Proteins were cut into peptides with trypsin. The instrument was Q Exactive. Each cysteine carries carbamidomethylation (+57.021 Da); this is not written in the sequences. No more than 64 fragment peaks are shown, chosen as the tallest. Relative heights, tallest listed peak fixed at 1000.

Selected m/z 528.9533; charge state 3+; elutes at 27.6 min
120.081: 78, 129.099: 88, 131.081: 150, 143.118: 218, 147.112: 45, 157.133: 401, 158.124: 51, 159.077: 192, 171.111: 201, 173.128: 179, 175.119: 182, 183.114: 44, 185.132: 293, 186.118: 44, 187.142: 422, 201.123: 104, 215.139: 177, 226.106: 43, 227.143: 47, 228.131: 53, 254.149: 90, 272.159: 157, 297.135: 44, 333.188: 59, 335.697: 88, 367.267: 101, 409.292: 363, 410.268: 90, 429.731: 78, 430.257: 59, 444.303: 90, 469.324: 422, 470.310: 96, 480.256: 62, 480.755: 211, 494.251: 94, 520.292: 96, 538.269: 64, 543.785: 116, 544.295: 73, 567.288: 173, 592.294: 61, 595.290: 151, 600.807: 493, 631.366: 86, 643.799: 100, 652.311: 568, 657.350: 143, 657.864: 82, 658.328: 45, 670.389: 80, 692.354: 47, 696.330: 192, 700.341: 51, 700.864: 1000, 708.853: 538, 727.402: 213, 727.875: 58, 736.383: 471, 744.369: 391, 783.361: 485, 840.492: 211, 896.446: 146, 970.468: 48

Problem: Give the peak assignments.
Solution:
  175.119 y1 +R
  429.731 y7^2
  494.251 y8^2 +E
  543.785 y9^2 +V
  600.807 y10^2 +N
  657.350 y11^2 +I
  700.864 y12^2 +S
  736.383 y13^2 +A
  272.159 b3 +LAS
  727.402 b7
  970.468 y8-NH3
  592.294 y10-NH3^2
  692.354 y12-NH3^2
  727.875 y13-NH3^2
  254.149 b3-H2O
  157.133 a2

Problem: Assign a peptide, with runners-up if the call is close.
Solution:
1. LASINVENVEANRR (confidence 0.99)

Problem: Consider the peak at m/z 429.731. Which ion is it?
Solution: The m/z 429.731 peak is y7^2, meaning the last 7 residues (NVEANRR), charge 2+.

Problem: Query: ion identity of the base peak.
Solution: The ion at m/z 700.864 is y12^2, corresponding to the last 12 residues (SINVENVEANRR), charge 2+.

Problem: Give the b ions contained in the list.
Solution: b3 and b7.

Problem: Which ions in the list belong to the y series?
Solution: y1, y7, y8, y9, y10, y11, y12 and y13.